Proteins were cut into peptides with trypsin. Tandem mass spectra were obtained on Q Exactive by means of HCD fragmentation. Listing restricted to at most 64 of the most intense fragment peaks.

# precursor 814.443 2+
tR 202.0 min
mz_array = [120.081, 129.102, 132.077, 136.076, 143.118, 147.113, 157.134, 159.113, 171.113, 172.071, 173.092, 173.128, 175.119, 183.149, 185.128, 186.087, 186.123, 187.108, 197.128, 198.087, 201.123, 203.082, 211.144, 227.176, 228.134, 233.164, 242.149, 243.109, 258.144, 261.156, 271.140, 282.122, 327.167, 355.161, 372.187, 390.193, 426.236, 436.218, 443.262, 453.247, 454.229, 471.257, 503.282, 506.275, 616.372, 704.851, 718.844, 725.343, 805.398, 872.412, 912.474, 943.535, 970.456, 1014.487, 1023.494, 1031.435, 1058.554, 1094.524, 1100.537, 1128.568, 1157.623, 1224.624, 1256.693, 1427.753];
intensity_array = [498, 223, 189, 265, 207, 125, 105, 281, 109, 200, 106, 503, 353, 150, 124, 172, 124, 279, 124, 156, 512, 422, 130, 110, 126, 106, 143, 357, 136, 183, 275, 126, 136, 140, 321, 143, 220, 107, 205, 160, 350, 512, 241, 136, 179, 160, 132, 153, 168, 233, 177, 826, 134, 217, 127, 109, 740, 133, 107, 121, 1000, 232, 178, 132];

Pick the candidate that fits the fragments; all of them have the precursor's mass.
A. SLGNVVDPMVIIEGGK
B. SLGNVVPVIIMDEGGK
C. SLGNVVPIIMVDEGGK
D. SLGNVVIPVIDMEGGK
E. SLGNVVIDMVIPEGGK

The answer is SLGNVVDPMVIIEGGK, option A. Tally of matched b and y ions: 13 for A, 11 for B, 11 for C, 11 for D and 11 for E.

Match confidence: confident, 99%
Identified fragments: y1 at 147.113; y3 at 261.156; y5 at 503.282; y6 at 616.372; y9 at 943.535; y10 at 1058.554; y11 at 1157.623; y12 at 1256.693; y14 at 1427.753; b2 at 201.123; b3 at 258.144; b4 at 372.187; b5 at 471.257; y1-H2O at 129.102; y2-H2O at 186.123; y2-NH3 at 187.108; b4-NH3 at 355.161; b5-H2O at 453.247; b5-NH3 at 454.229; a2 at 173.128; a5 at 443.262; internal LG-CO at 143.118; internal LG at 171.113; internal GN at 172.071; internal II at 227.176; internal GNV at 271.140